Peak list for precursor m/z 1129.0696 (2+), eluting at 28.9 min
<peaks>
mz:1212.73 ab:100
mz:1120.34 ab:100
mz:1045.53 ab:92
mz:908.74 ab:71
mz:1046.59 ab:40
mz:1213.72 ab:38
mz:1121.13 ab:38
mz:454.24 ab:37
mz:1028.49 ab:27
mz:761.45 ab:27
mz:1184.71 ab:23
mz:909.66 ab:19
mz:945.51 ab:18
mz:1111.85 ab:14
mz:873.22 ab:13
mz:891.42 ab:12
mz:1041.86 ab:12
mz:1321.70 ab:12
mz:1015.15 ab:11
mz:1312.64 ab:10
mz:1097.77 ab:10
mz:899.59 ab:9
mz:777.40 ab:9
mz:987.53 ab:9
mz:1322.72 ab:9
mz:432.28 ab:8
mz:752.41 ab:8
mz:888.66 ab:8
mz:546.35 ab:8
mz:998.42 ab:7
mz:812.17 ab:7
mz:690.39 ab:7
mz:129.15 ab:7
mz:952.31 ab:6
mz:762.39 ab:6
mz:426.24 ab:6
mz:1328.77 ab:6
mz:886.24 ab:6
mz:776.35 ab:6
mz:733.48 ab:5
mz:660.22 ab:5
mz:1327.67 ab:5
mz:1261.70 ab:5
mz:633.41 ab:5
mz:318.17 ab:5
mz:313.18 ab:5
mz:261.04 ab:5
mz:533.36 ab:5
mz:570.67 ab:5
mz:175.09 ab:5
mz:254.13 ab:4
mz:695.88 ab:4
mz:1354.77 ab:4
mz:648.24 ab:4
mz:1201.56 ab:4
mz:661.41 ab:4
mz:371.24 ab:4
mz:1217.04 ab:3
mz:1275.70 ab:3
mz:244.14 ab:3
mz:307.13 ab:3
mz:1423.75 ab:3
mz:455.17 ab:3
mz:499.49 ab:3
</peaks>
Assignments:
mz,ion
261.04,y2 +NK
318.17,y3 +G
432.28,y4 +N
546.35,y5 +N
633.41,y6 +S
690.39,y7 +G
777.40,y8 +S
891.42,y10 +GG
1045.53,y12 +PG
1312.64,y15 +PAV
254.13,b2 +RP
454.24,b4 +AE
761.45,b7 +PPL
945.51,b9 +PS
1212.73,b12 +PAV
1423.75,b15 +PGG
244.14,y2-NH3
1028.49,y12-NH3
307.13,b3-H2O
533.36,b5-H2O
426.24,a4
733.48,a7
1184.71,a12
1120.34,precursor-H2O^2
455.17,b4 iso1
762.39,b7 iso1
1046.59,y12 iso1
1213.72,b12 iso1
Leading candidate: RPAEPPLPSPAVPGGGSGSNNGNK (firm)
Chemical formula: C95H153N31O33 | Monoisotopic mass: 2256.1247 Da | Mass error: -0.0 ppm | Intensity explained: 64% | Bond coverage: 14 of 23 | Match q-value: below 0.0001 | Neutral mass: 2256.125 Da

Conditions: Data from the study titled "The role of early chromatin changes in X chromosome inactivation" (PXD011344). organism=Mus musculus. Sample details: strain: TX1072 female embryonic stem cell line or derived clone; material: embryonic stem cell nuclear extract; extract: anti-FLAG immunoprecipitation, on-bead digest. Protease: trypsin. MS2 spectra: HCD, acquired on Orbitrap Fusion. MS2 resolution: low (0.5 m/z tolerance).